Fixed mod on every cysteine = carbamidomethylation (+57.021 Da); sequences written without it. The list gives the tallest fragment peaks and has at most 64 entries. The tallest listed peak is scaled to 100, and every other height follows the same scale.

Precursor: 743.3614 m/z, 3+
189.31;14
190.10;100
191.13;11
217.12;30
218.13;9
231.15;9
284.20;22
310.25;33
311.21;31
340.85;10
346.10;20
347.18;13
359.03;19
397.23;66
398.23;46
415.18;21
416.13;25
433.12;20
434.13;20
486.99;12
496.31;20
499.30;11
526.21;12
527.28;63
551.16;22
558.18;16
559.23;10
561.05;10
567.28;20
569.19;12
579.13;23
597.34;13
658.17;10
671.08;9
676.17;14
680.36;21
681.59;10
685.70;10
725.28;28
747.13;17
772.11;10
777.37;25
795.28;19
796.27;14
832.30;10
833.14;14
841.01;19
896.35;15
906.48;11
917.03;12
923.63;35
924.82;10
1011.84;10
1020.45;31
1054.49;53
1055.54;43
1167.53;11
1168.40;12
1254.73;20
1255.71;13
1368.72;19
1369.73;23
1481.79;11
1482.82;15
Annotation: {"y2 +HK": 284.20, "y3 +L": 397.23, "y4 +V": 496.31, "y5 +A": 567.28, "y6 +L": 680.36, "y6^2+": 340.85, "y7 +D": 795.28, "y8 +Q": 923.63, "y9 +M": 1054.49, "y10 +I": 1167.53, "y11 +S": 1254.73, "y12 +N": 1368.72, "y13 +L": 1481.79, "y15^2+ +QA": 841.01, "y18^2+ +DDQ": 1020.45, "b1 +[Acetyl]-M[Oxidation]": 190.10, "b5": 676.17, "b6 +A": 747.13, "y8-NH3": 906.48, "b5-H2O": 658.17, "y7-H2O or y14^2+": 777.37, "y8 13C": 924.82, "y9 13C": 1055.54, "y11 13C": 1255.71}
Likeliest peptide: [Acetyl]-M[Oxidation]DDQQALNSIMQDLAVLHK [confident, 98%]
Molecular formula: C93H154N26O33S2
Monoisotopic mass: 2227.0613 Da
Taxon: Homo sapiens

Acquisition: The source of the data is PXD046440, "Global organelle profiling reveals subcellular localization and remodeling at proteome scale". Species listed for the study: Homo sapiens and Human coronavirus OC43. The study maps the subcellular location of human proteins by immuno-capture of organelles and subcellular structures from HEK293 cells carrying CRISPR-introduced endogenous tags, followed by mass spectrometry. It also profiles how protein localization changes after infection with coronavirus OC43. A centrifugation-based nuclear/organelle/cytosol fractionation complements the immunoprecipitations. Sample details: strain: HEK293; material: cells. Cleaved with trypsin. For these measurements the instrument was Orbitrap Fusion Lumos and fragmentation was done by HCD. Fragment m/z values are accurate only to about 0.5.